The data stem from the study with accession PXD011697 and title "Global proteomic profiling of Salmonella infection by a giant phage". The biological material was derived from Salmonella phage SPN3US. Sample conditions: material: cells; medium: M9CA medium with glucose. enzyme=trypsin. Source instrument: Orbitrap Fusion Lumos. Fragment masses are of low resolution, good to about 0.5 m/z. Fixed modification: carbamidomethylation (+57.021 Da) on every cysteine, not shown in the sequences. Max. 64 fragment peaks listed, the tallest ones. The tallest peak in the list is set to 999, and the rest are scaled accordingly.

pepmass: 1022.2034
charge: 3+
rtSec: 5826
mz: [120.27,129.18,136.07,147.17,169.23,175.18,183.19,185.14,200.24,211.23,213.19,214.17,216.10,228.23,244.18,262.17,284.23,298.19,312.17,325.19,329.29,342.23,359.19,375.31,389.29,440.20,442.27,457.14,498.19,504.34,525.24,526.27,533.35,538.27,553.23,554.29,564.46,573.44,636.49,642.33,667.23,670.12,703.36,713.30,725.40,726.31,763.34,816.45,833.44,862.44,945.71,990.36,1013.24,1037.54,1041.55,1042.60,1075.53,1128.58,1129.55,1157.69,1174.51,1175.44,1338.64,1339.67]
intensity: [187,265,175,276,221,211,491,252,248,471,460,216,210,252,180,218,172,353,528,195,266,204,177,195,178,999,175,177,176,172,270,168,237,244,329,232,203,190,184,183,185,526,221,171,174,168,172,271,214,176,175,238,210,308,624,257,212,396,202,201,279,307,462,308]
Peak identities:
y1 +K 147.17
y2 +D 262.17
y3 +L 375.31
y4 +E 504.34
y6 +QA 703.36
y9 +PLQ 1041.55
y10 +S 1128.58
y12 +PI 1338.64
y12^2+ 670.12
b2 +TN 216.10
b5 +FGL 533.35
b8 +SNV 833.44
b10 +QN 1075.53
b11 +V 1174.51
y1-H2O 129.18
y2-H2O 244.18
b8-NH3 816.45
y9 isotope 1042.60
y10 isotope 1129.55
y12 isotope 1339.67
Best hit: TNFGLSNVQNVPDVQLPISPLQQAELDK
How sure: very strong
Modifications: none; Formula: C135H218N36O45; Theoretical neutral mass: 3063.5877 Da; Intensity explained: 34%; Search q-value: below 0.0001; Order not shown by the fragments: T1-N2, F3-L5, S6-V8, Q9-N10, P12-L16, P17-I18, P20-Q22, Q23-A24